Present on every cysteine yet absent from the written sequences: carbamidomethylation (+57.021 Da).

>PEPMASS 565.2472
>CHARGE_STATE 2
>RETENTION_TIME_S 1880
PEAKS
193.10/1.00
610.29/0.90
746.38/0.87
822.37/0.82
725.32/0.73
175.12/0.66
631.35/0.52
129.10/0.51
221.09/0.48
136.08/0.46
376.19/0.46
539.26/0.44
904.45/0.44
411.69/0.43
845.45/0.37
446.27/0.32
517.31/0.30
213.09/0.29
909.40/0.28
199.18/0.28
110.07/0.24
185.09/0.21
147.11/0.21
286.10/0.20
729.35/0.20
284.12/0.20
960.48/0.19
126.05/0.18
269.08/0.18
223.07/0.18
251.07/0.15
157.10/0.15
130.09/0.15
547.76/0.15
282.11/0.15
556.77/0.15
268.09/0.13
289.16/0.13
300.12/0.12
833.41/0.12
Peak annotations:
136.08	imm(Y)
157.10	SP-CO internal
175.12	y(1)
185.09	SP internal
193.10	a(2)
213.09	PD internal
221.09	b(2)
282.11	SPD-H2O internal
284.12	PDA internal
289.16	y(3)
300.12	SPD internal
376.19	y(4)
411.69	y(8)(2+)
539.26	y(5)
610.29	y(6)
725.32	y(7)
822.37	y(8)
909.40	y(9)
Candidate peptides:
- GYSPDAYSGGR, almost certain
Mods: none; Error: -3.3 ppm; Taxon: Homo sapiens; Precursor neutral mass: 1128.480 Da

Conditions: The sample is from Homo sapiens. Recorded for this sample: clinical group: histologically normal; time: adult; material: ovary; extract: SDS-PAGE gel protein fractionation; method: gel fractionation, LTQ Orbitrap Elite; fraction: 16. Cleavage enzyme: trypsin. Fragmentation type: HCD.